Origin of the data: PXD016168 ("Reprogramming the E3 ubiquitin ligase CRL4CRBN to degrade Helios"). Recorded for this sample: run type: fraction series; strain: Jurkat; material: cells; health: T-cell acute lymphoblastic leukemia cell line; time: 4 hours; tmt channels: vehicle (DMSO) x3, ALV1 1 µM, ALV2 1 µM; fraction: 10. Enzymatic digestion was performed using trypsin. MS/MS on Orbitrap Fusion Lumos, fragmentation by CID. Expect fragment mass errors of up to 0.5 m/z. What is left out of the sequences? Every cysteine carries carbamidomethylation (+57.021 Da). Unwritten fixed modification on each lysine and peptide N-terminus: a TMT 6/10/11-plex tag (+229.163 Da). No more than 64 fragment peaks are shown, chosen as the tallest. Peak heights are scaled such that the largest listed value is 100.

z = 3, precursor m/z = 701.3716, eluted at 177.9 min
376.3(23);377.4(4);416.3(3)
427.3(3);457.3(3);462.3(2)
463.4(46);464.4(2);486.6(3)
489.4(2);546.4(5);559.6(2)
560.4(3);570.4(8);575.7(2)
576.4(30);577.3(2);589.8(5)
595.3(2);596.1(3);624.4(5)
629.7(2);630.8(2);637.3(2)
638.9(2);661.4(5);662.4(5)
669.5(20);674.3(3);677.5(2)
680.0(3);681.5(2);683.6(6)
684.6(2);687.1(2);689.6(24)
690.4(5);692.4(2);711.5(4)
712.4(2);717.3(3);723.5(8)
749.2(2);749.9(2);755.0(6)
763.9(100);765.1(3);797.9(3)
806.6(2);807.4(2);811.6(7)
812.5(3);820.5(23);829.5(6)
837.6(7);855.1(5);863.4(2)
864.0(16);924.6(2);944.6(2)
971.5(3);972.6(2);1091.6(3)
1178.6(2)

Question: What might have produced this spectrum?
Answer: GAVLVCDM(ox)SSNFLSK - almost certain, 99%

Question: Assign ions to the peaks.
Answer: y(1) at 376.3, y(1) 13C at 377.4, b(3) at 457.3, y(2) at 463.4, y(2) 13C at 464.4, b(8)++ at 546.4, b(4) at 570.4, y(3) at 576.4, y(3) 13C at 577.3, b(9)++ at 589.8, b(5) at 669.5, y(4) at 723.5, b(12)++ at 763.9, b(13)++ or y(5)-NH3 at 820.5, b(6) at 829.5, y(5) at 837.6, b(14)++ or y(13)-H2O++ at 864.0, y(6) at 924.6, b(7) at 944.6, b(8) at 1091.6, b(9) at 1178.6

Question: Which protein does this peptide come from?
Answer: Phosphoserine aminotransferase (PSAT1, Q9Y617), residues 170 to 184.

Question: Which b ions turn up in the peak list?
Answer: b3, b4, b5, b6, b7, b8, b9 and b12.

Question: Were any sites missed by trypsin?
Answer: It has none.

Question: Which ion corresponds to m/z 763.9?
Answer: You are looking at b(12)++ at m/z 763.9, which corresponds to the first 12 residues (GAVLVCDMSSNF), charge 2+.